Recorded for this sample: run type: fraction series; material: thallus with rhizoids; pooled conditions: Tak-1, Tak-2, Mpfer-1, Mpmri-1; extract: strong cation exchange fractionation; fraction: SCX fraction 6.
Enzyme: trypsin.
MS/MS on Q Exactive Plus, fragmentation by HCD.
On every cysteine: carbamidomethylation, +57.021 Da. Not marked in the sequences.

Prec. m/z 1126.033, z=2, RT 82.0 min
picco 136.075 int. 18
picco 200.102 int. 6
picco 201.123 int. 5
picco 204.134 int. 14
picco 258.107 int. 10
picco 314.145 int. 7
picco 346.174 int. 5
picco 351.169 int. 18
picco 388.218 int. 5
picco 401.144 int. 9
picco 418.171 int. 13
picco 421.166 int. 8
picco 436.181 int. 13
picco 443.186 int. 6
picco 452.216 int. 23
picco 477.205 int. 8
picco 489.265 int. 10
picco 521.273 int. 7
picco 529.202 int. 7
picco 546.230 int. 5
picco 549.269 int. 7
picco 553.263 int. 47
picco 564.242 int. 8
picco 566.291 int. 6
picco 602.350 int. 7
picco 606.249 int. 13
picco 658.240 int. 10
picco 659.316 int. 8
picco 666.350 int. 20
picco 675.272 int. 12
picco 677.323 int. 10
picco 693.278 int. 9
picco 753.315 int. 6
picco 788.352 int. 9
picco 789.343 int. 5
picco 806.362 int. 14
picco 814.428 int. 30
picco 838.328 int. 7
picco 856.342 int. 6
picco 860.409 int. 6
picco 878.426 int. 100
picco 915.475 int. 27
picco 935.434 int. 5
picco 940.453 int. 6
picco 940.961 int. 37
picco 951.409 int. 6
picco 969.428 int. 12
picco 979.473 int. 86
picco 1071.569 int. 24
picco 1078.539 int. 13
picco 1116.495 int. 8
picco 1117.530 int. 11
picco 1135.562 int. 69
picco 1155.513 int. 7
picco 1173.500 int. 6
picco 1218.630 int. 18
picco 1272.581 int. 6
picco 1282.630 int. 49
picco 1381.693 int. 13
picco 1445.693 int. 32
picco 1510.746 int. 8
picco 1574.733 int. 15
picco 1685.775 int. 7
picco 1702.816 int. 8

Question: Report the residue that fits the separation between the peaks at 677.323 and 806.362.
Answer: The separation is 129.039, consistent with glutamate (E) at residue mass 129.043.

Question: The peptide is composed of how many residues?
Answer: Residues: 21.

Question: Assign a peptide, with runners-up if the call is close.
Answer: ISYGGAQEYFGVTPDITTM[+15.9949]GK (near certain)

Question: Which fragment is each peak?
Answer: {"y8": 878.426, "y9": 979.473, "y11": 1135.562, "y12": 1282.630, "y5": 553.263, "y13": 1445.693, "y8-CH4SO": 814.428, "y9-CH4SO": 915.475, "y11-CH4SO": 1071.569, "y4": 452.216, "y6": 666.350, "y12-CH4SO": 1218.630, "imm Y": 136.075, "y3": 351.169, "y14": 1574.733, "b8": 806.362, "y2": 204.134, "y13-CH4SO": 1381.693, "y10": 1078.539, "b9": 969.428, "y5-CH4SO": 489.265, "internal QE": 258.107, "b7": 677.323, "b8-H2O": 788.352, "y14-CH4SO": 1510.746, "b10": 1116.495, "b7-H2O": 659.316, "internal GGAQ": 314.145, "b6": 549.269, "y15-NH3": 1685.775, "a6": 521.273, "y6-CH4SO": 602.350, "b11-H2O": 1155.513, "b12": 1272.581, "internal AQ": 200.102, "y8-H2O": 860.409, "b9-H2O": 951.409, "b2": 201.123, "y18-H2O++": 935.434, "y4-CH4SO": 388.218, "b3-H2O": 346.174, "b8-NH3": 789.343}

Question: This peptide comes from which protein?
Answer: glutamate-1-semialdehyde 2,1-aminomutase (MARPO_0094s0038, A0A2R6WG96), residues 302 to 322.

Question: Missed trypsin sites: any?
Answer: No missed sites.

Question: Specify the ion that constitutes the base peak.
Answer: m/z 878.426 is labelled y8, which refers to the last 8 residues (PDITTMGK), charge 1+.

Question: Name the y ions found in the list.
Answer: y2, y3, y4, y5, y6, y8, y9, y10, y11, y12, y13 and y14.